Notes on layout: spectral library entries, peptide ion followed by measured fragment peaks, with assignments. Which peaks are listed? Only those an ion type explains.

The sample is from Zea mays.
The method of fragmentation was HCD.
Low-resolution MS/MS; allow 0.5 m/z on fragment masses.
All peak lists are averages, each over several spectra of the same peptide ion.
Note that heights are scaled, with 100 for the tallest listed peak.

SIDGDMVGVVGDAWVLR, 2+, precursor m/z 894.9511
373.3 2 b4
387.3 5 y3
470.3 17 b5-H2O
488.2 11 b5
644.5 32 y5
757.4 3 b8-H2O
775.5 1 b8
816.5 33 y7
817.5 7 y7 13C
856.5 2 b9-H2O
915.6 41 y8
916.6 11 y8 13C
1014.7 12 y9
1071.7 100 y10
1072.7 34 y10 13C
1170.7 29 y11
1301.8 11 y12
1302.8 4 y12 13C
1473.9 3 y14
1474.9 2 y14 13C
1588.9 5 y15
How sure: 0.99